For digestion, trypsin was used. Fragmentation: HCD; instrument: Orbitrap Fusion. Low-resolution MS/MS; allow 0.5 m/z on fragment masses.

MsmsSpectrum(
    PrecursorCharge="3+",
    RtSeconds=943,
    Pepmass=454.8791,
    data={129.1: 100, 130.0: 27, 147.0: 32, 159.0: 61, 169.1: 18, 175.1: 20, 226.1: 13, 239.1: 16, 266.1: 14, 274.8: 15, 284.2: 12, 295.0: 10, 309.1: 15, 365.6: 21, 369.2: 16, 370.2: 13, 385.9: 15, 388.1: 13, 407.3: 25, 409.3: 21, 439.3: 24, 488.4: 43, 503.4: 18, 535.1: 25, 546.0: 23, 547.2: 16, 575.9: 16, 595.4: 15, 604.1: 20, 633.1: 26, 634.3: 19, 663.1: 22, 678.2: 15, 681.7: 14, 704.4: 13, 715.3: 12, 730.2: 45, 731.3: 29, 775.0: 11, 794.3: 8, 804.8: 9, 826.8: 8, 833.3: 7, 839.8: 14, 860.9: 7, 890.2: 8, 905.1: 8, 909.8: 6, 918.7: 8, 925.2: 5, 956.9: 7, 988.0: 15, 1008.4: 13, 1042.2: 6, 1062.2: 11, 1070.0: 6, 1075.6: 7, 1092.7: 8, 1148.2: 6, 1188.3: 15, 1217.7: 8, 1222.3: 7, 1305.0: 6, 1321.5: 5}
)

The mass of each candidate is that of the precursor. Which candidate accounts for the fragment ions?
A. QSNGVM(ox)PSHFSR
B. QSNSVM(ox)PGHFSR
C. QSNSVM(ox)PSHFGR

A: QSNGVM(ox)PSHFSR. Matched b and y ions per candidate: 9 for A, 5 for B and 3 for C.

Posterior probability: 99%
Fragment matches: 175.1 is y1; 546.0 is y4; 439.3 is y7^2+; 488.4 is y8^2+; 1188.3 is b11; 365.6 is y6^2+ or b7^2+; 409.3 is b8^2+ or y3; 633.1 is y5 or b6; 730.2 is y6 or b7